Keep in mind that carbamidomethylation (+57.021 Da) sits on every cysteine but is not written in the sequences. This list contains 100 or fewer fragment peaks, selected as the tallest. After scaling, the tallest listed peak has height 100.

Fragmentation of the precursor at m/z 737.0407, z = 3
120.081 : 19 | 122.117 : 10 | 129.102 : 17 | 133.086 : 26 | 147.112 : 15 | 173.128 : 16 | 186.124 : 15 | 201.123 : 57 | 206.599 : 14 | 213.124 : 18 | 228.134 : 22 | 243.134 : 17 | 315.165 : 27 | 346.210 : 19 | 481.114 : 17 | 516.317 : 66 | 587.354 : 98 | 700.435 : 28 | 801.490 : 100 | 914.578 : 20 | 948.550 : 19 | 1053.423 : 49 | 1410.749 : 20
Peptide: NVQNM[Oxidation]TYADIELTIAGLAQK
Confidence: 90%
Chemical formula: C95H157N25O33S
Precursor error: -4.2 ppm
Bonds covered: 8 of 19
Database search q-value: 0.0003
Protein match: Dihydrolipoyllysine-residue succinyltransferase component of 2-oxoglutarate dehydrogenase complex, mitochondrial (LOC113492358, A0A7E5VBH2)
Position in protein: 352-371
Organism: Trichoplusia ni
Assignments:
- 129.102: y1-H2O
- 147.112: y1
- 186.124: a2
- 228.134: internal VQ
- 243.134: internal IE
- 346.210: y3
- 516.317: y5
- 587.354: y6
- 700.435: y7
- 801.490: y8
- 914.578: y9
- 1053.423: b9

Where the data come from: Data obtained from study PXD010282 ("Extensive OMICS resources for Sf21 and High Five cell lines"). The study's record names Spodoptera frugiperda and Trichoplusia ni. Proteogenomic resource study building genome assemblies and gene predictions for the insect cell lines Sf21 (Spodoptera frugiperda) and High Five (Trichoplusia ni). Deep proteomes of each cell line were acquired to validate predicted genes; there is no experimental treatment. The sample: strain: High Five; material: cells; extract: tryptic peptides, high pH reversed-phase prefractionated; method: MaxQuant Andromeda peak list, HCD FTMS. Protease for the digest: trypsin. The peak lists were processed by MaxQuant, which moves fragments of known charge to their 1+ m/z.